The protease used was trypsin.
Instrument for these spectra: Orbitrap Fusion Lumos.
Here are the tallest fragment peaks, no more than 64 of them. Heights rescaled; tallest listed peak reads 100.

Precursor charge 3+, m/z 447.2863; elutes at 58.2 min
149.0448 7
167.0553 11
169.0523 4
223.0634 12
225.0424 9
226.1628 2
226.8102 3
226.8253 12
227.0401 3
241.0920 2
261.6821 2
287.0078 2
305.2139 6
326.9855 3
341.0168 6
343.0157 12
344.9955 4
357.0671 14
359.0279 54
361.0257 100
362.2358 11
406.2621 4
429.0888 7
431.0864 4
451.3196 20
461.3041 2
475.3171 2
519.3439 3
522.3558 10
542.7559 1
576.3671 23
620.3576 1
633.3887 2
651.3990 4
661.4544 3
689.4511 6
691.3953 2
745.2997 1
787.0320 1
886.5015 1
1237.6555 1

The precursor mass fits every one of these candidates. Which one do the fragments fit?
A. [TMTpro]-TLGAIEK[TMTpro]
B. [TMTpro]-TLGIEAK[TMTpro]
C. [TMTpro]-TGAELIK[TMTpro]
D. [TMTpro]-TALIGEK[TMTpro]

[TMTpro]-TLGIEAK[TMTpro] (B). How many b and y ions match? 5 for A, 9 for B, 3 for C and 3 for D.

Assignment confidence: secure
Explained peaks: 451.32 y1, 226.16 y1^2, 522.36 y2, 261.68 y2^2, 651.40 y3, 406.26 b1, 519.34 b2, 576.37 b3, 689.45 b4, 633.39 y3-H2O, 661.45 a4, 305.21 cleaved tag